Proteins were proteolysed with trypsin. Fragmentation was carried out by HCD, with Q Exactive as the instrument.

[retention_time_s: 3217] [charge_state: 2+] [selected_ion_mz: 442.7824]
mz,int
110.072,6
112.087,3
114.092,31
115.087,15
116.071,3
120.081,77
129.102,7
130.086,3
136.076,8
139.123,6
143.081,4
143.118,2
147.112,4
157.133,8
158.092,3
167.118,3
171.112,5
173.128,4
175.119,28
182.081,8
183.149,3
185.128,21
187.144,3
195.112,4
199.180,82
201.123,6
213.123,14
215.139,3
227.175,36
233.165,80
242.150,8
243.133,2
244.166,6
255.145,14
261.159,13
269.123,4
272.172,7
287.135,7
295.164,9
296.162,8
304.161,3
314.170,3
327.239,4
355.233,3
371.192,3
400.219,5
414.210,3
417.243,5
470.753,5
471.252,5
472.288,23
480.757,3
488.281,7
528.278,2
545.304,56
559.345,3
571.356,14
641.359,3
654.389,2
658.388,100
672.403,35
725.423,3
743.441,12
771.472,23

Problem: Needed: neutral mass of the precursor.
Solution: It comes to 883.550 Da, via (m/z − 1.00728) × 2.

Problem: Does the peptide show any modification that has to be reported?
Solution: No modifications to list.

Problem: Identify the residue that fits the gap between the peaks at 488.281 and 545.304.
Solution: The residue matching the gap of 57.023 is glycine (G), residue mass 57.021.

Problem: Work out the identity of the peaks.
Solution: {"175.119": "y1", "304.161": "y2", "417.243": "y3", "488.281": "y4", "545.304": "y5", "658.388": "y6", "771.472": "y7", "227.175": "b2", "158.092": "y1-NH3", "287.135": "y2-NH3", "400.219": "y3-NH3", "471.252": "y4-NH3", "528.278": "y5-NH3", "641.359": "y6-NH3", "199.180": "a2", "143.118": "int. LG-CO", "157.133": "int. AI-CO", "171.112": "int. LG", "185.128": "int. AI", "215.139": "int. IE-CO", "242.150": "int. LGA", "243.133": "int. IE", "296.162": "int. AIE-H2O", "314.170": "int. AIE", "355.233": "int. LLGA", "371.192": "int. GAIE", "112.087": "imm(R-NH3)"}

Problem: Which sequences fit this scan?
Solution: ILLGAIER [high, 99%]

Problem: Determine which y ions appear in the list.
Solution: y1, y2, y3, y4, y5, y6 and y7.

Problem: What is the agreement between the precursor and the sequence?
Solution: We calculate m/z 442.7818, so the error is +1.3 ppm.

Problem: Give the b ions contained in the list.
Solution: b2.